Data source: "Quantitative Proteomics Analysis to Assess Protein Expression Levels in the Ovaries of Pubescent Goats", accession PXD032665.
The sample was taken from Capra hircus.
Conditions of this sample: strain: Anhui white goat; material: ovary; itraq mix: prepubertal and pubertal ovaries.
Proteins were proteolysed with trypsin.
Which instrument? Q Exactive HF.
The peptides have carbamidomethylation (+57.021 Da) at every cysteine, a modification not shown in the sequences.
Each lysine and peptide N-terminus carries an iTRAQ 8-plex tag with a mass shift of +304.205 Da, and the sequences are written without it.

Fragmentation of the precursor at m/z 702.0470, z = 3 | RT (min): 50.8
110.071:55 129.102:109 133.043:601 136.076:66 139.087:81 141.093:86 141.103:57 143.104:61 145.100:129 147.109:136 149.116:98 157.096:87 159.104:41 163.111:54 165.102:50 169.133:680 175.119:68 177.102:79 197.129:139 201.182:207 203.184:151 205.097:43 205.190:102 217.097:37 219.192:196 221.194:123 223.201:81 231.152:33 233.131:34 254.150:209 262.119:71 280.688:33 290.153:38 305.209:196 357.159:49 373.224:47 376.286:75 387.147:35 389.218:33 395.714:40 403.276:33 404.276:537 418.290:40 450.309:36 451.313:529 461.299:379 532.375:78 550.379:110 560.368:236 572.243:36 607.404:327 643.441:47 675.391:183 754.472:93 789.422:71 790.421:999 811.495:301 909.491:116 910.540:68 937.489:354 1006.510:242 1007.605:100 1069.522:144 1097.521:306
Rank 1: VGVN(deam)DFCPVGFGVK 0.99
Modifications: deamidation on N4 | Explained intensity: 73% | Bonds covered: 12 of 13 | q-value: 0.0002 | Protein match: Biglycan (BGN, A0A452DTM3) | Order not shown by the fragments: P8-V9
Explained peaks: 790.421 b5 | 169.133 PV-CO internal | 133.043 immonium C(cam) | 404.276 b1 | 451.313 y1 | 461.299 b2 | 937.489 b6 | 607.404 y3 | 1097.521 b7 | 811.495 y5 | 560.368 b3 | 254.150 PVG internal | 305.209 intact tag | 675.391 b4 | 1069.522 a7 | 197.129 PV internal | 909.491 a6 | 550.379 y2 | 129.102 GV-CO internal | 1007.605 y7 | 754.472 y4 | 157.096 GV internal | 177.102 GF-CO internal | 532.375 a3 | 376.286 a1 | 262.119 GFG internal | 357.159 CPV internal | 205.097 GF internal | 387.147 GVN(deam)D internal